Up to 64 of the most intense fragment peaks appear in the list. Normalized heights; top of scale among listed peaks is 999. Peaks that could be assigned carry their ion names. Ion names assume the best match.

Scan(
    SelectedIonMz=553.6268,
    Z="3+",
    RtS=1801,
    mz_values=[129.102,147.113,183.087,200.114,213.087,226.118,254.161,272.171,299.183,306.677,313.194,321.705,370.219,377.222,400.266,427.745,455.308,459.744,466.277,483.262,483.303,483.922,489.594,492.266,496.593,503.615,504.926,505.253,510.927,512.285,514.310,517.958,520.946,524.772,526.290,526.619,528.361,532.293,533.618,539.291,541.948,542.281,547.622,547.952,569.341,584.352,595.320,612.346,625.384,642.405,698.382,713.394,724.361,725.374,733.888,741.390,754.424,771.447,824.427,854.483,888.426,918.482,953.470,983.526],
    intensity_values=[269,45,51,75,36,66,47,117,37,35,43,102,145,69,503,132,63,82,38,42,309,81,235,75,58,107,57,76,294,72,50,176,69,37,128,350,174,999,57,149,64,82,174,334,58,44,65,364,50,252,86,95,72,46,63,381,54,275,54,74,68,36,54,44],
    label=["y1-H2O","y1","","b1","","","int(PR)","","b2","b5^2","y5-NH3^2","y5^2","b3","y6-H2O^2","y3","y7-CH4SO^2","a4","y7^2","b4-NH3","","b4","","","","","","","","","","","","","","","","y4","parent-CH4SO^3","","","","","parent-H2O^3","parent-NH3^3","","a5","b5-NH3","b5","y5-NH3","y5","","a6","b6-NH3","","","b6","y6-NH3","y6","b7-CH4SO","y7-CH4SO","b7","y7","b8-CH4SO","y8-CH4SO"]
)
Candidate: [Carbamyl]-RVALEEM[Oxidation]ENKPRK (confidence 85%)
Modifications: carbamylation on the N-terminus and oxidation on M7
Molecular formula: C68H119N23O23S
Error: +1.0 ppm
Bonds covered: 11 of 12
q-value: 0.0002
Residues whose order the peaks leave open: P11-R12

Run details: The enzyme used for digestion was trypsin. Spectra from Orbitrap Exploris 480, fragmentation method HCD.